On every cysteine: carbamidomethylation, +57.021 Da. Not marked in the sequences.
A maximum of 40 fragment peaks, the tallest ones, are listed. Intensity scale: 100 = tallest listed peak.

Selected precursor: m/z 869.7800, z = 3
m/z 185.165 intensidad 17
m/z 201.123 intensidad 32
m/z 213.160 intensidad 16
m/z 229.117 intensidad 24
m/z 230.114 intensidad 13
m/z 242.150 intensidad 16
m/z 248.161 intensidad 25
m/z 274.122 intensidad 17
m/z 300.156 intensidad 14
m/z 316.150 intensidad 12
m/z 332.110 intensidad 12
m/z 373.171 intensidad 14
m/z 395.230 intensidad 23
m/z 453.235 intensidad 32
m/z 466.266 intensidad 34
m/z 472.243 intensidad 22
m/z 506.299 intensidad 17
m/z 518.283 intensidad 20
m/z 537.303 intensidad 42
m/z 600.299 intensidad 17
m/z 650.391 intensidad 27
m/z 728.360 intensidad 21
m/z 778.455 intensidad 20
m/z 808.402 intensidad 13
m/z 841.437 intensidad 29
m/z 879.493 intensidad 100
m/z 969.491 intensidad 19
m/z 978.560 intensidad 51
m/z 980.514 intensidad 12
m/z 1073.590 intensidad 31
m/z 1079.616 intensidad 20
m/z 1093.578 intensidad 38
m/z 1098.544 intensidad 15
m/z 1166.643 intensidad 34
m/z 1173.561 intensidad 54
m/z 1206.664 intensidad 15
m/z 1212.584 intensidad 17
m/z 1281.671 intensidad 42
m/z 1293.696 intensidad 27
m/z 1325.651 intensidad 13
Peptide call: DKEVQQLQENLDSTVTQLAAFTK at M+1
Estimated probability: 90%
Elemental formula: C112H184N30O41; Theoretical neutral mass: 2605.3235 Da; Backbone bonds with an ion: 19 of 22; From protein: Golgin subfamily B member 1 (GOLGB1, Q14789); Organism: Homo sapiens; Residues whose order the peaks leave open: D1-E3, T22-K23
Fragment matches:
m/z 185.165 intensidad 17 = none
m/z 201.123 intensidad 32 = none
m/z 213.160 intensidad 16 = none
m/z 229.117 intensidad 24 = internal EV
m/z 230.114 intensidad 13 = internal TQ
m/z 242.150 intensidad 16 = internal QL
m/z 248.161 intensidad 25 = y2
m/z 274.122 intensidad 17 = none
m/z 300.156 intensidad 14 = none
m/z 316.150 intensidad 12 = none
m/z 332.110 intensidad 12 = none
m/z 373.171 intensidad 14 = b3
m/z 395.230 intensidad 23 = y3
m/z 453.235 intensidad 32 = none
m/z 466.266 intensidad 34 = y4
m/z 472.243 intensidad 22 = b4
m/z 506.299 intensidad 17 = none
m/z 518.283 intensidad 20 = none
m/z 537.303 intensidad 42 = y5
m/z 600.299 intensidad 17 = b5
m/z 650.391 intensidad 27 = y6
m/z 728.360 intensidad 21 = b6
m/z 778.455 intensidad 20 = y7
m/z 808.402 intensidad 13 = none
m/z 841.437 intensidad 29 = b7
m/z 879.493 intensidad 100 = y8
m/z 969.491 intensidad 19 = b8
m/z 978.560 intensidad 51 = y9
m/z 980.514 intensidad 12 = none
m/z 1073.590 intensidad 31 = none
m/z 1079.616 intensidad 20 = y10
m/z 1093.578 intensidad 38 = none
m/z 1098.544 intensidad 15 = b9
m/z 1166.643 intensidad 34 = y11
m/z 1173.561 intensidad 54 = none
m/z 1206.664 intensidad 15 = none
m/z 1212.584 intensidad 17 = b10
m/z 1281.671 intensidad 42 = y12
m/z 1293.696 intensidad 27 = none
m/z 1325.651 intensidad 13 = b11
Apparently also in the isolation window: LSDESLDSFLIELEK (2+), giving b2 201.123, b3 316.150, y4 518.283, y9 1093.578, y10 1206.664, y11 1293.696

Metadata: The sample originates from Homo sapiens. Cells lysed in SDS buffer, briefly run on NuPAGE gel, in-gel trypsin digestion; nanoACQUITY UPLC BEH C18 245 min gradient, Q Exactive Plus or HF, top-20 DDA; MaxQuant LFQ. Conditions of this sample: strain: OVISE; material: cultured cells; genotype: ARID1A mutant with tet-inducible wild-type ARID1A; treatment: vehicle (DMSO); time: 96 h; medium: RPMI 1640 with 10% fetal calf serum. Peptides were produced with trypsin as the protease. Tandem mass spectra were obtained by HCD.